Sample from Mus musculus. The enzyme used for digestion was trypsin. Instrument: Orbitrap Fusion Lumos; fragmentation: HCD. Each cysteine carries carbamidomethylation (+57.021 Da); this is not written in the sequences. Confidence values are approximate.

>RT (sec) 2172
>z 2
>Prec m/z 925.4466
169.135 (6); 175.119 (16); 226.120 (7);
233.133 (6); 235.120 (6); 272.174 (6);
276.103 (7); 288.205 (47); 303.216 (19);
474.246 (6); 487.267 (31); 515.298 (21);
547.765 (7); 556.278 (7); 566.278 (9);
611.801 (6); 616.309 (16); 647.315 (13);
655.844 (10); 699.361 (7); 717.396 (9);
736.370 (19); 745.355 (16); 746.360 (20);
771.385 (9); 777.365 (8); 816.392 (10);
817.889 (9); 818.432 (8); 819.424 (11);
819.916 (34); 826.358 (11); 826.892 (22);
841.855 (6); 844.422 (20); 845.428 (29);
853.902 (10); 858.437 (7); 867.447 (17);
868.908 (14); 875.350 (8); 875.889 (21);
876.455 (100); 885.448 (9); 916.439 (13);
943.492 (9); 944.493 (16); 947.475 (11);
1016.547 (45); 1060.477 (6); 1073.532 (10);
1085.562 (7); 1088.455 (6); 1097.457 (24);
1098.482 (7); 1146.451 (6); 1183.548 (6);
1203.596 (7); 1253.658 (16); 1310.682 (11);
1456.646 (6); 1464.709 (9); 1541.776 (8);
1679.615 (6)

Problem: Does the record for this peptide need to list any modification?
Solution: Yes. Modification(s): phosphorylation on S9.

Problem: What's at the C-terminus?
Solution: R, that is, arginine.

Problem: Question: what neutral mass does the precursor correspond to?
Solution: Evaluating 2 × (m/z − 1.00728) gives 1848.879 Da.

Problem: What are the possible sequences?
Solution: LPSGSGPAS[+79.9663]PTTGSAVDIR, probability 99%

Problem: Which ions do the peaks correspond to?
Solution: 175.119 (y1 +R), 288.205 (y2 +I), 717.396 (y7), 818.432 (y8 +T), 1016.547 (y10 +PT), 1183.548 (y11 +S[+79.9663]), 868.908 (y18++), 1085.562 (y11-H3PO4), 1253.658 (y13-H3PO4), 1310.682 (y14-H3PO4), 655.844 (y14-H3PO4++), 699.361 (y15-H3PO4++), 1541.776 (y17-H3PO4), 771.385 (y17-H3PO4++), 819.916 (y18-H3PO4++), 736.370 (b9-H3PO4), 1464.709 (b17-H3PO4), 876.455 (precursor-H3PO4++), 916.439 (precursor-H2O++), 226.120 (int(GPA))

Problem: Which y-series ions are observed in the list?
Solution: y1, y2, y7, y8, y10, y11 and y18.

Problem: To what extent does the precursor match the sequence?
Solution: Compared with the calculated m/z (925.4382), the error amounts to +9.1 ppm.

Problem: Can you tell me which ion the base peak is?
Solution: mz=876.455; ion=precursor-H3PO4++; description=the whole peptide after loss of phosphoric acid